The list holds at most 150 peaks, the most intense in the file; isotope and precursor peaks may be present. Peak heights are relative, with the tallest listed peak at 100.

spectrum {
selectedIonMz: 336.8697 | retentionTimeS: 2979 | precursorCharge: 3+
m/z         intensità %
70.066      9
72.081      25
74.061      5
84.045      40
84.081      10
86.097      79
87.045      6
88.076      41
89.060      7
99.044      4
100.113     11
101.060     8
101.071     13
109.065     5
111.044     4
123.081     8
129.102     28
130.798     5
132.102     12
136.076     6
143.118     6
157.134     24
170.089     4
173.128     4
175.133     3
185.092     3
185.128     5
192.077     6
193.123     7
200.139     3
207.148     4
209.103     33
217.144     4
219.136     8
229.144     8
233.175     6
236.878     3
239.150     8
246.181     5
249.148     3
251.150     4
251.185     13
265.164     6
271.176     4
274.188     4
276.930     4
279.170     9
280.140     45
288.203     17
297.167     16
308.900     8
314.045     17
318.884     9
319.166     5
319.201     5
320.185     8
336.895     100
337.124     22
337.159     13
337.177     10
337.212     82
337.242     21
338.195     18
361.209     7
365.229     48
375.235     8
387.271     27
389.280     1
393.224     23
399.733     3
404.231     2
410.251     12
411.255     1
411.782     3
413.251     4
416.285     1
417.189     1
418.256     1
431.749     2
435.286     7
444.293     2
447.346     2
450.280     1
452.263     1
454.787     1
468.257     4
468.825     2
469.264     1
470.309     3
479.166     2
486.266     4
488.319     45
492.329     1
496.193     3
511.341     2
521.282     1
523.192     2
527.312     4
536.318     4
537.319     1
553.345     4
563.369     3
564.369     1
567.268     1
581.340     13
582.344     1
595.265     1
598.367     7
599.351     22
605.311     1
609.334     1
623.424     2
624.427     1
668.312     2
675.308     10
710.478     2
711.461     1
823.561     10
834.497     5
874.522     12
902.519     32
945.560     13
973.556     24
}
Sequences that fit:
1) AHAIQTVRL: 0.99
Modified residues: none | Molecular formula: C44H77N15O12 | Error: -0.3 ppm | Share of listed intensity explained: 34% | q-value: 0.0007 | Species: Homo sapiens | Neutral mass: 1007.587 Da | Order taken from the database: A1-H2
Peak labels: y1 132.102, y2 288.203, y3 387.271, y4 488.319, b2 209.103, b3 280.140, b4 393.224, b5 521.282, y2-NH3 271.176, y4-H2O 470.309, y5-H2O 598.367, y5-NH3 599.351, a4 365.229, immonium V 72.081, immonium T 74.061, immonium Q-NH3 84.045, immonium L/I 86.097, immonium Q 101.071

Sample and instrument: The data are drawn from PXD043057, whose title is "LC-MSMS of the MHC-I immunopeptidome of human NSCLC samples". Source organism: Homo sapiens. Sample conditions: material: lung tumor tissue; clinical group: non-small cell lung carcinoma; extract: MHC class I immunoprecipitation (W6/32), eluted peptides. Digestion protocol: none (no protease). MS/MS acquired on orbitrap.